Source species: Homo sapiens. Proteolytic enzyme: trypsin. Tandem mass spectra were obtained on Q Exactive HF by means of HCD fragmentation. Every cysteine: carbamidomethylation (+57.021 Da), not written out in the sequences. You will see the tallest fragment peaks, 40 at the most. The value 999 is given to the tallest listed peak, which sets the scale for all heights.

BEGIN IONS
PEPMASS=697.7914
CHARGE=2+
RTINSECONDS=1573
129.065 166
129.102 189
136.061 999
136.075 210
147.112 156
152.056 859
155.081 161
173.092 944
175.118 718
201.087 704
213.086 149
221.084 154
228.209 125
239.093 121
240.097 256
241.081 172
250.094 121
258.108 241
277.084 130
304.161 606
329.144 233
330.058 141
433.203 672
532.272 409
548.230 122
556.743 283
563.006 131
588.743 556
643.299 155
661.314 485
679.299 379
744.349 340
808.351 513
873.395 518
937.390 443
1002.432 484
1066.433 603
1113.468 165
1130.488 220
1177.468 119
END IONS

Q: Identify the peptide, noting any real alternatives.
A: AEQEEM[Oxidation]EVEER
Certainty: very high, 99%

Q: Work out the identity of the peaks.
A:
a2 173.092
y1 175.118
b2 201.087
y3 433.203
y2 304.161
y8 1066.433
y9-H2O 2+ 588.743
y7-CH4SO 873.395
y6 808.351
y5 661.314
y8-CH4SO 1002.432
y7 937.390
y4 532.272
y6-CH4SO 744.349
EQ-H2O internal 240.097
EQ internal 258.108
b3 329.144
y9-CH4SO 1130.488
y5-H2O 643.299
EM[Oxidation] internal 277.084
y9-NH3 1177.468

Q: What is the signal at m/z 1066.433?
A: At m/z 1066.433: y8, corresponding to the last 8 residues (EEMEVEER), charge 1+.